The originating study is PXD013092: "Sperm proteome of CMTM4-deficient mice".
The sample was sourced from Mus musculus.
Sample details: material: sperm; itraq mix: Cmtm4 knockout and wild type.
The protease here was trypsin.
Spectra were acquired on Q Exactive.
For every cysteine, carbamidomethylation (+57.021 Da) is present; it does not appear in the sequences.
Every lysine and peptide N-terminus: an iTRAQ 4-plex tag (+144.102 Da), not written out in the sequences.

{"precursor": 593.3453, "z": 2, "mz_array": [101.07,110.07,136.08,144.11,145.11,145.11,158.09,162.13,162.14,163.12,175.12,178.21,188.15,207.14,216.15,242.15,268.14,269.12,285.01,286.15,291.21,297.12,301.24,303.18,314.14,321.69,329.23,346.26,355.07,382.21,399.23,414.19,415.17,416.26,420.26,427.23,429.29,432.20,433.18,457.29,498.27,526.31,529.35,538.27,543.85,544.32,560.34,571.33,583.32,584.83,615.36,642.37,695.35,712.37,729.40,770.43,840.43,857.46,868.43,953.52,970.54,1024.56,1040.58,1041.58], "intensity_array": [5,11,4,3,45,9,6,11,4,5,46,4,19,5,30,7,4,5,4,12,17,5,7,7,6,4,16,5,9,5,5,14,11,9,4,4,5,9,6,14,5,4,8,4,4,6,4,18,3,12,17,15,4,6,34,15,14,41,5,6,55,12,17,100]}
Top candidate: ALQNAQLQR
Match confidence: confident, 99%
Also possible: -
Mods: only the fixed ones
Precursor error: +1.1 ppm
Cleavages seen: 8 of 8
Peak assignments:
| m/z | ion |
|---|---|
| 970.54 | y8 |
| 175.12 | y1 |
| 145.11 | tag ion |
| 857.46 | y7 |
| 729.40 | y6 |
| 216.15 | b1 |
| 188.15 | a1 |
| 571.33 | b4 |
| 615.36 | y5 |
| 329.23 | b2 |
| 770.43 | b6 |
| 642.37 | b5 |
| 457.29 | b3 |
| 840.43 | y7-NH3 |
| 584.83 | prec-NH3^2+ |
| 286.15 | y2-NH3 |
| 416.26 | y3 |
| 242.15 | internal LQ |
| 303.18 | y2 |
| 301.24 | a2 |
| 158.09 | y1-NH3 |
| 712.37 | y6-NH3 |
| 314.14 | internal QNA |
| 544.32 | y4 |
| 953.52 | y8-NH3 |
| 399.23 | y3-NH3 |
| 429.29 | a3 |
| 101.07 | imm(Q) |
| 427.23 | internal LQNA |
| 526.31 | y4-H2O |